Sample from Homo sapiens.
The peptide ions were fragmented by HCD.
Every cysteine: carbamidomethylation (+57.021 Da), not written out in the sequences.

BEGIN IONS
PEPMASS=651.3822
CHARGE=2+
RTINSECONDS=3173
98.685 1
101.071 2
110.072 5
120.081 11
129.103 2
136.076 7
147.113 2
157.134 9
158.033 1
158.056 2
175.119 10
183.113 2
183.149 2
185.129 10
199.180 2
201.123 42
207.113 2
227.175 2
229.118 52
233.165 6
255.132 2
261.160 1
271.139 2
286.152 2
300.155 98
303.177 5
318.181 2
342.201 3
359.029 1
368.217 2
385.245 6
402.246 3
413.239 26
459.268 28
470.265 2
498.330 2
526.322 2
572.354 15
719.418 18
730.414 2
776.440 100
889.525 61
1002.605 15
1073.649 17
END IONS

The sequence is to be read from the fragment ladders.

With m/z 651.3822 and charge 2+, the precursor has a neutral mass of 1300.750 Da.

y series, reading in from the C-terminus, initial value water plus a proton (19.018):
y1 175.119: +156.101 = R
y2 303.177: +128.058 = Q
y3 402.246: +99.069 = V
y4 459.268: +57.022 = G
y5 572.354: +113.086 = L/I
y6 719.418: +147.064 = F
y7 776.440: +57.022 = G
y8 889.525: +113.085 = L/I
y9 1002.605: +113.080 = L/I
y10 1073.649: +71.044 = A
Step from the final y ion to the whole peptide (MH+): 228.11 = possibly D + L/I, or E + V, or M + P (order not shown)

b ions: N-terminus first, starting mass one proton (1.007):
b2 229.118: +228.111 = possibly D + L/I, or E + V, or M + P (order not shown)
b3 300.155: +71.037 = A
b4 413.239: +113.084 = L/I
b5 526.322: +113.083 = L/I
b7 730.414: +204.092 = possibly F + G (order not shown)

Sequence with mass gaps: [gap 228.111]ALLGFLGVQR. Read L as L or I.

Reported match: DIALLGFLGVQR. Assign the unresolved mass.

The gap of 228.111 is DI, calculated 228.111.
The whole peptide comes to 1300.750 Da, against 1300.750 measured.

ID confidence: 99%
Peak identities: Imm-Q 101.071, Imm-F 120.081, int. IA-CO 157.134, y1 175.119, int. IA 185.129, int. LL-CO 199.180, a2 201.123, int. LL 227.175, b2 229.118, int. FL-CO 233.165, int. FL 261.160, y2-NH3 286.152, b3 300.155, y2 303.177, int. LGF 318.181, a4 385.245, y3 402.246, b4 413.239, y4 459.268, a5 498.330, b5 526.322, y5 572.354, y6 719.418, b7 730.414, y7 776.440, y8 889.525, y9 1002.605, y10 1073.649